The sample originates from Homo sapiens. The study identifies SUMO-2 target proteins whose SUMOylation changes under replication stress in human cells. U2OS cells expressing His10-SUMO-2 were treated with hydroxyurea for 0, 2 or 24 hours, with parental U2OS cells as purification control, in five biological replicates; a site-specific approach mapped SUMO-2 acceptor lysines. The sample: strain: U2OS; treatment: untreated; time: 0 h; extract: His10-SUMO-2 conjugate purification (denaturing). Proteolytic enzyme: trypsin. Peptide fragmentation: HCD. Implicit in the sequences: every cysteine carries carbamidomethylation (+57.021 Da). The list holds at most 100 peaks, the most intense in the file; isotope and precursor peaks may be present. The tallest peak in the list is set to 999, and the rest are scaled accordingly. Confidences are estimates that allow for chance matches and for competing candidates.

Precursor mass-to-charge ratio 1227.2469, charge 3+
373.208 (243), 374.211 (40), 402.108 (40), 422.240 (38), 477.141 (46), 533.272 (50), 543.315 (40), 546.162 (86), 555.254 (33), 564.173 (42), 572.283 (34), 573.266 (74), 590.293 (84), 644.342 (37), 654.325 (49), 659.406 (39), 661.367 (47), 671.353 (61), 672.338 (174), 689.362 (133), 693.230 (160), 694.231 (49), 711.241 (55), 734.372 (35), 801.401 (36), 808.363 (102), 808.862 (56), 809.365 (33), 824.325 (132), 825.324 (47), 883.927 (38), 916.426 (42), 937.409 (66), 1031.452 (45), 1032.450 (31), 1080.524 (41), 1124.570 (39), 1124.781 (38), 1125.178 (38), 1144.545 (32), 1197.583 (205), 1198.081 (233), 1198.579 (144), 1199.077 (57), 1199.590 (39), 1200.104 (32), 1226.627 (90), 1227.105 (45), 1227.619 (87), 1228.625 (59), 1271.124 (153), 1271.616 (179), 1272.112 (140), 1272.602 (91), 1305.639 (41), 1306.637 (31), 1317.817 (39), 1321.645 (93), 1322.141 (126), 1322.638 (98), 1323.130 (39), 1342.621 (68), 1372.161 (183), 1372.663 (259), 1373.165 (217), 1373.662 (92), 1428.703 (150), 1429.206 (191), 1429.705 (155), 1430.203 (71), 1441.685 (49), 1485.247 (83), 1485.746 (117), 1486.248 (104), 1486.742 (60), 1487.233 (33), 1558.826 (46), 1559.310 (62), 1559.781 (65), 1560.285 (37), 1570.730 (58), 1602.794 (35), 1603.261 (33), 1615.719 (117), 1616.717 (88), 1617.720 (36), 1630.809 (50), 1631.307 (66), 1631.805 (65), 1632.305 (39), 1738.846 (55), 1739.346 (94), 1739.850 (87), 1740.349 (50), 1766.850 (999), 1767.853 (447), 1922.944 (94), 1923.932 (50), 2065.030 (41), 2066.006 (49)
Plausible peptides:
* (carb)-CSEGSFLLTTFPRPVTVEPMDQLDDEEGLPEK - 0.99
Calculated mass: 3678.7069 Da
Matched intensity: 58%
Cleavages seen: 17 of 31
Protein match: Non-POU domain-containing octamer-binding protein (NONO, Q15233)
Residues: 208-239
Order not shown by the fragments: S2-E3, P12-E18, P19-Q22, G28-L29, P30-K32
Fragment ions: 373.208 is y3 +PEK, 543.315 is y5 +GL, 801.401 is y7 +EE, 916.426 is y8 +D, 1031.452 is y9 +D, 1144.545 is y10 +L, 1615.719 is y14, 808.363 is y14^2, 1197.583 is y21^2, 1271.124 is y22^2 +F, 1321.645 is y23^2 +T, 1372.161 is y24^2 +T, 1428.703 is y25^2 +L, 1485.247 is y26^2 +L, 1630.809 is y29^2 +GSF, 1738.846 is y31^2 +SE, 477.141 is b4, 564.173 is b5 +S, 711.241 is b6 +F, 824.325 is b7 +L, 937.409 is b8 +L, 402.108 is b3-18, 546.162 is b5-18, 693.230 is b6-18, 374.211 is y3 isotope, 694.231 is b6-18 isotope, 808.862 is y14^2 isotope, 809.365 is y14^2 2nd isotope, 825.324 is b7 isotope, 1032.450 is y9 isotope, 1198.081 is y21^2 isotope, 1198.579 is y21^2 2nd isotope, 1199.077 is y21^2 3rd isotope, 1271.616 is y22^2 isotope, 1272.112 is y22^2 2nd isotope, 1322.141 is y23^2 isotope, 1322.638 is y23^2 2nd isotope, 1323.130 is y23^2 3rd isotope, 1372.663 is y24^2 isotope, 1373.165 is y24^2 2nd isotope, 1373.662 is y24^2 3rd isotope, 1429.206 is y25^2 isotope, 1429.705 is y25^2 2nd isotope, 1430.203 is y25^2 3rd isotope, 1485.746 is y26^2 isotope, 1486.248 is y26^2 2nd isotope, 1486.742 is y26^2 3rd isotope, 1616.717 is y14 isotope, 1617.720 is y14 2nd isotope, 1631.307 is y29^2 isotope, 1631.805 is y29^2 2nd isotope, 1632.305 is y29^2 3rd isotope, 1739.346 is y31^2 isotope, 1739.850 is y31^2 2nd isotope, 1740.349 is y31^2 3rd isotope